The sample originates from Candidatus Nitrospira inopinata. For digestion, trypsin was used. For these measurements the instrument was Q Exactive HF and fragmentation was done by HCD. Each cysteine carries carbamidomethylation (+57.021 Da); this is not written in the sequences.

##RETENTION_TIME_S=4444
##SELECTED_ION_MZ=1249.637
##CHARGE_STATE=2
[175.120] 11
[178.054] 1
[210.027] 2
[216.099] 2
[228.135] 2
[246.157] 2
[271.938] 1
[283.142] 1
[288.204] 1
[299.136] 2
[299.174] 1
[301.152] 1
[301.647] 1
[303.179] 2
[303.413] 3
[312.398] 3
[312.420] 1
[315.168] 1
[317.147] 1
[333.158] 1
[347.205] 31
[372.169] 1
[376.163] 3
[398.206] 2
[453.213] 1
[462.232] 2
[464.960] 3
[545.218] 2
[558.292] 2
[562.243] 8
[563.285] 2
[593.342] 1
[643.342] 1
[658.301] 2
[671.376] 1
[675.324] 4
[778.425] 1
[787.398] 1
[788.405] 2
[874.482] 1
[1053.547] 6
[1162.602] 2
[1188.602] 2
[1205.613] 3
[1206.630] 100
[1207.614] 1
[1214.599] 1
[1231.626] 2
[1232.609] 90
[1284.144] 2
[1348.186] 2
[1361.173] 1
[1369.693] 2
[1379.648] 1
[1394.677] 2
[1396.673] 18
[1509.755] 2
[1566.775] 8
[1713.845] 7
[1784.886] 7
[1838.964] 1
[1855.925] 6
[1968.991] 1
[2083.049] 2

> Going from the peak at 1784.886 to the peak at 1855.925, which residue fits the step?
Observed 71.039, residue mass 71.037, matched to alanine (A).

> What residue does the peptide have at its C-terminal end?
Arginine (R).

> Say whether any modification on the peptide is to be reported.
No.

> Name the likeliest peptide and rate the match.
1. SQTVNLAAFGLPMDQFANFGLTR (very high)

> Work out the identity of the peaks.
175.12 (y1), 216.10 (b2), 299.14 (b3-H2O), 299.17 (int. NLA), 315.17 (int. TVN), 317.15 (b3), 333.16 (int. FAN), 398.21 (b4-H2O), 593.34 (y5), 643.34 (b6), 778.43 (y7), 1053.55 (y9), 1379.65 (y12-NH3), 1396.67 (y12), 1509.76 (y13), 1566.78 (y14), 1713.85 (y15), 1784.89 (y16), 1855.93 (y17), 1968.99 (y18), 2083.05 (y19)

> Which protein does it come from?
Putative Outer membrane efflux protein (NITINOP_0713, A0A0S4KR62), residues 104 to 126.

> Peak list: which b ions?
b2, b3 and b6.

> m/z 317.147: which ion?
The peak at m/z 317.147 comes from b3, that is, the first 3 residues (SQT), charge 1+.

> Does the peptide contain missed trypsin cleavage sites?
No, none.